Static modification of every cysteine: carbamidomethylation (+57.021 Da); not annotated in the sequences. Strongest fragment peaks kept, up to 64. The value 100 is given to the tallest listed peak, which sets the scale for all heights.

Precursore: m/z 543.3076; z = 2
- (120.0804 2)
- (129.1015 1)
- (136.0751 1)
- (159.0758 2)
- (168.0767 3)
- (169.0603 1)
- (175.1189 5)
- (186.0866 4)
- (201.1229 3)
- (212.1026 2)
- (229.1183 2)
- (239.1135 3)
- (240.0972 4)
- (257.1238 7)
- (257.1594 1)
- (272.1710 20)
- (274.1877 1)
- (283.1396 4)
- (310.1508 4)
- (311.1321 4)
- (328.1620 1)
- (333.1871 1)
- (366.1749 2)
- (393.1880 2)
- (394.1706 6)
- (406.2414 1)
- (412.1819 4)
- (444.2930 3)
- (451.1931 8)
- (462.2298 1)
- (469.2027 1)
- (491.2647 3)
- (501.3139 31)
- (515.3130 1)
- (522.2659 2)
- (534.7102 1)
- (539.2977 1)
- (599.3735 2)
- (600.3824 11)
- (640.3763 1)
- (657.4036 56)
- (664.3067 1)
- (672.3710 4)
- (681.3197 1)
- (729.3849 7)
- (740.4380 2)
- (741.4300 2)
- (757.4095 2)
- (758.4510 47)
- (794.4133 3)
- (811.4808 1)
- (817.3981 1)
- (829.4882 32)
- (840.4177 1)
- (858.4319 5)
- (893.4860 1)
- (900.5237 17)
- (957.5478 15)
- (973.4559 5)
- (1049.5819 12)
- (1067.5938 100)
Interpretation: QGAATGVGGIVR
Confidence in the match: very strong
Close rivals: none
Modified residues: none | Formula: C45H80N16O15 | Calculated monoisotopic mass: 1084.5989 Da | Matched intensity: 57% | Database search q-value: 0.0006 | Taxon: Schaalia odontolytica | Precursor neutral mass: 1084.601 Da | Residues whose order the peaks leave open: G9-I10
Marked peaks:
- (120.0804 2) "?"
- (129.1015 1) "?"
- (136.0751 1) "?"
- (159.0758 2) "internal TG"
- (168.0767 3) "b2-H2O"
- (169.0603 1) "b2-NH3"
- (175.1189 5) "y1"
- (186.0866 4) "b2"
- (201.1229 3) "?"
- (212.1026 2) "?"
- (229.1183 2) "?"
- (239.1135 3) "b3-H2O"
- (240.0972 4) "b3-NH3"
- (257.1238 7) "b3"
- (257.1594 1) "y2-NH3"
- (272.1710 20) "?"
- (274.1877 1) "y2"
- (283.1396 4) "?"
- (310.1508 4) "b4-H2O"
- (311.1321 4) "b4-NH3"
- (328.1620 1) "b4"
- (333.1871 1) "?"
- (366.1749 2) "?"
- (393.1880 2) "?"
- (394.1706 6) "?"
- (406.2414 1) "y9-H2O^2"
- (412.1819 4) "b5-NH3"
- (444.2930 3) "y4"
- (451.1931 8) "?"
- (462.2298 1) "?"
- (469.2027 1) "b6-NH3"
- (491.2647 3) "?"
- (501.3139 31) "y5"
- (515.3130 1) "?"
- (522.2659 2) "?"
- (534.7102 1) "?"
- (539.2977 1) "?"
- (599.3735 2) "?"
- (600.3824 11) "y6"
- (640.3763 1) "y7-NH3"
- (657.4036 56) "y7"
- (664.3067 1) "?"
- (672.3710 4) "?"
- (681.3197 1) "?"
- (729.3849 7) "?"
- (740.4380 2) "y8-H2O"
- (741.4300 2) "y8-NH3"
- (757.4095 2) "?"
- (758.4510 47) "y8"
- (794.4133 3) "b10-H2O"
- (811.4808 1) "y9-H2O"
- (817.3981 1) "?"
- (829.4882 32) "y9"
- (840.4177 1) "?"
- (858.4319 5) "?"
- (893.4860 1) "b11-H2O"
- (900.5237 17) "y10"
- (957.5478 15) "y11"
- (973.4559 5) "?"
- (1049.5819 12) "?"
- (1067.5938 100) "?"

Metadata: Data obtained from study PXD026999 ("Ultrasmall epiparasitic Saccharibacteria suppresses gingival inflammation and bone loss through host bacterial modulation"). Sample source (organism): Schaalia odontolytica. Conditions of this sample: material: cell wall; medium: brain heart infusion (BHI) broth; time: 24 h growth; extract: mutanolysin-released cell wall proteins. The proteins underwent trypsin digestion. The instrument was Orbitrap Fusion.